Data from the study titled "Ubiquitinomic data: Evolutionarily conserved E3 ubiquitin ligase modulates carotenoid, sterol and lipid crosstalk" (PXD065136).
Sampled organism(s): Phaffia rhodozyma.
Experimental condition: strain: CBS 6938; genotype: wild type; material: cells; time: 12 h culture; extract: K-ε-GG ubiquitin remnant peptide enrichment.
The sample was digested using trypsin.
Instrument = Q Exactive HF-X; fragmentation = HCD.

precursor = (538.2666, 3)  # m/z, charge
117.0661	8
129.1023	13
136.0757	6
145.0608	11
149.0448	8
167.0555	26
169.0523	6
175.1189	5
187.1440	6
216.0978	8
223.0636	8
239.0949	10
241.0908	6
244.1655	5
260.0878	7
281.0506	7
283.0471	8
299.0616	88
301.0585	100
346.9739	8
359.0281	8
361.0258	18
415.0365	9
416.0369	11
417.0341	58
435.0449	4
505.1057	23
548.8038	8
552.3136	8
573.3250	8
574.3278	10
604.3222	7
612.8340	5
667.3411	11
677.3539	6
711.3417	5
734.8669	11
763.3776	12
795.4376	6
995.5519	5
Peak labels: 117.0661 a2, 136.0757 immonium Y, 145.0608 b2, 175.1189 y1, 260.0878 b3, 548.8038 y9^2+, 552.3136 y4, 604.3222 y10-NH3^2+, 612.8340 y10^2+, 667.3411 y5, 677.3539 y11^2+, 734.8669 y12^2+, 763.3776 y13^2+, 795.4376 y6, 995.5519 y8
Possible identities:
1) SGDEQTSLKDYITR: 0.99
Modified residues: none; Calculated monoisotopic mass: 1611.7740 Da; Intensity explained: 20%; Cleavages seen: 10 of 13; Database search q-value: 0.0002; Organism: Phaffia rhodozyma; Precursor neutral mass: 1611.778 Da